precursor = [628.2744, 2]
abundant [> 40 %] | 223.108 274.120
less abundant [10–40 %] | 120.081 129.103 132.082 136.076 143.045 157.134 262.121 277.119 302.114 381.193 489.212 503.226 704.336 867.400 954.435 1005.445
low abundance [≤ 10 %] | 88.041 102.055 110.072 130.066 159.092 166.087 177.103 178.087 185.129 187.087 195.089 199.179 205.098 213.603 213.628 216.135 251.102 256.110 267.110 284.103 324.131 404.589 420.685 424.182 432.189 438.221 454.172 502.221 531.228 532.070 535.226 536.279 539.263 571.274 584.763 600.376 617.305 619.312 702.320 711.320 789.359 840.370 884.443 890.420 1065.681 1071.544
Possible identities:
  SYDWSKGHEF [0.99]
Calculated mass: 1254.5306 Da; Share of listed intensity explained: 56%; Source protein: mRNA export factor RAE1 (RAE1, P78406); Neutral mass: 1254.534 Da; Residues whose order the peaks leave open: H8-E9
Marked peaks: 88.041 -> imm D; 102.055 -> imm E; 110.072 -> imm H; 120.081 -> imm F; 136.076 -> imm Y; 159.092 -> imm W; 166.087 -> y1; 195.089 -> internal GH; 216.135 -> internal SK; 223.108 -> a2; 251.102 -> b2; 256.110 -> internal WS-H2O; 267.110 -> internal HE; 274.120 -> internal WS; 277.119 -> y2-H2O; 302.114 -> internal DW; 324.131 -> internal GHE; 432.189 -> y3; 489.212 -> y4; 503.226 -> y8++; 584.763 -> y9++; 617.305 -> y5; 704.336 -> y6; 890.420 -> y7; 1005.445 -> y8

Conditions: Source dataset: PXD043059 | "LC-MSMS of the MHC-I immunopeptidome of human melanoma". Organism(s): Homo sapiens. Experimental condition: extract: MHC class I immunoprecipitated peptides. No protease digestion was performed before the peptides were measured. Acquisition instrument: orbitrap.